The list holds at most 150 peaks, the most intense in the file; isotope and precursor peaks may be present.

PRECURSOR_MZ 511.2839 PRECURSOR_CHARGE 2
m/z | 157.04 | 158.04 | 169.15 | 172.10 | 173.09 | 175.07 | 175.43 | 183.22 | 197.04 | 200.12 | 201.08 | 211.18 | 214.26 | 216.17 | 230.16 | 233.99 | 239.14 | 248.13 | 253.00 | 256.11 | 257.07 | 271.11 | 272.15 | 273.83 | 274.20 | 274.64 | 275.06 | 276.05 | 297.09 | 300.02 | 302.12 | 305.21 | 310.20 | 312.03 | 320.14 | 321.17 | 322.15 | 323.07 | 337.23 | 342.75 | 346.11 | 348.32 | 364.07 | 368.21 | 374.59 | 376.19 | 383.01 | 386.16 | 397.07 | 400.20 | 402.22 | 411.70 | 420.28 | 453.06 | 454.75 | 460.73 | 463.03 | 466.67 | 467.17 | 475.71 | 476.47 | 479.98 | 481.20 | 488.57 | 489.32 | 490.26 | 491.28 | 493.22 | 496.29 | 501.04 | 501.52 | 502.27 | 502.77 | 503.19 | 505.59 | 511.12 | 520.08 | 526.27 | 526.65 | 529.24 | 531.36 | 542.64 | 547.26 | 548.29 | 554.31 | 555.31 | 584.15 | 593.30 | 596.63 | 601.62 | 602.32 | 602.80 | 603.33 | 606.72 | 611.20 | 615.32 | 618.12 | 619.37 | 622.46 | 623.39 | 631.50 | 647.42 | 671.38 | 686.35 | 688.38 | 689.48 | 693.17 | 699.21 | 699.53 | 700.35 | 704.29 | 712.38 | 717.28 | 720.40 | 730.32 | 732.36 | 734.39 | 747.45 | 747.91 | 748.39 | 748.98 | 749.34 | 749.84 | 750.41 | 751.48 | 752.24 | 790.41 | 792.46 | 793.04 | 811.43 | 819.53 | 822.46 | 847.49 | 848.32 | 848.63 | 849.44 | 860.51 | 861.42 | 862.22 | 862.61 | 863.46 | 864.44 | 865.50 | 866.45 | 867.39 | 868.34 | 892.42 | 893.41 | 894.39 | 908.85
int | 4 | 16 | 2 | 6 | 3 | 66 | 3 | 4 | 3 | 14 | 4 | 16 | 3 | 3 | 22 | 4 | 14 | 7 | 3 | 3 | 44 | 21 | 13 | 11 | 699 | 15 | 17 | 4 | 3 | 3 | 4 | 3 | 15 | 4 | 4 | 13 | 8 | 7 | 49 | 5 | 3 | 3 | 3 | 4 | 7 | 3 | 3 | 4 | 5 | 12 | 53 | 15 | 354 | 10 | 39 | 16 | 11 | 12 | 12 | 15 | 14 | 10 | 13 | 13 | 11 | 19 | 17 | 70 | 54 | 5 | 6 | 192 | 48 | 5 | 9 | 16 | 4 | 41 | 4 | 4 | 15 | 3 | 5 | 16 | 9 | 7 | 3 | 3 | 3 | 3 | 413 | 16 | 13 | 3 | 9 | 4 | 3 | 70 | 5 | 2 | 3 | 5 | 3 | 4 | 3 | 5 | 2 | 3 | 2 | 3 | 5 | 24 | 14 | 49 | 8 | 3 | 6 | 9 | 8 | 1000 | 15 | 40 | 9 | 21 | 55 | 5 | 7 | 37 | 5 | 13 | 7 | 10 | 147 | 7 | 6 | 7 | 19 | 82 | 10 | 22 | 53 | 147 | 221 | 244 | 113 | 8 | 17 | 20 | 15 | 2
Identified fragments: b5 (748.39), y2 (274.20), y6 (602.32), b1 (420.28), p-H2O²⁺ (502.27), b6 (847.49), b4 (619.37), y1 (175.07), a5 (720.40), b6 M+1 (848.32)
Candidates, best first:
- [+304.2071]-DAGAEVR 0.99
Modifications: a TMTpro tag on the N-terminus
Theoretical neutral mass: 1020.5525 Da
Mass error: +0.8 ppm
Explained intensity: 55%
Protein match: Aldehyde dehydrogenase, PaaZ (KY5_4116c, A0A291QCD0)
Precursor neutral mass: 1020.553 Da

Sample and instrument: Sample from Streptomyces formicae. Cleavage enzyme: trypsin. Data were collected with CID fragmentation on Orbitrap Eclipse. Expect fragment mass errors of up to 0.5 m/z.